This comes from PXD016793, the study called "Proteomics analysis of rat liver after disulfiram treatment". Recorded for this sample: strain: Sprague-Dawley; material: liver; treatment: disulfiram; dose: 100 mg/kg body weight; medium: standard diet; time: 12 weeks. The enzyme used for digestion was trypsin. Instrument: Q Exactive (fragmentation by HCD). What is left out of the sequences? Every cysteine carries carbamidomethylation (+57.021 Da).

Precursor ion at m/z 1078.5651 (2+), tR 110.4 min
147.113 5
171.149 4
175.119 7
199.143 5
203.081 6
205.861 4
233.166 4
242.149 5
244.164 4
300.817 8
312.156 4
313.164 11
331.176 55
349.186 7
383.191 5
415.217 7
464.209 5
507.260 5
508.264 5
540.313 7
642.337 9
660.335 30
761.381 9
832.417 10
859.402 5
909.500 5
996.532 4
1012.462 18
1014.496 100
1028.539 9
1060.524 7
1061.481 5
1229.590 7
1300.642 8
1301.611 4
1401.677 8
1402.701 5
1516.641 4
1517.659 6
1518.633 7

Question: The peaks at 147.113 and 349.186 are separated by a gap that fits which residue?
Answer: With a residue mass of 202.074, tryptophan (W) with oxidation matches the gap of 202.073.

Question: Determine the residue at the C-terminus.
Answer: Lysine, symbol K.

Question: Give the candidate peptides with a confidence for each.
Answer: VVDSLQLTASNPVATPVDW[Oxidation]K
Conf.: 90%

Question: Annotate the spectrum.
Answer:
  147.113 y1
  171.149 a2
  199.143 b2
  312.156 int(PVD)
  331.176 y2-H2O
  349.186 y2
  383.191 b4-H2O
  415.217 int(VDSL)
  464.209 y3
  642.337 b6
  660.335 y5
  761.381 y6
  832.417 y7
  909.500 b9-H2O
  996.532 b10-H2O
  1028.539 y9
  1300.642 y12

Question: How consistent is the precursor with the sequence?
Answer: The calculated m/z is 1078.5653, so the error is -0.2 ppm.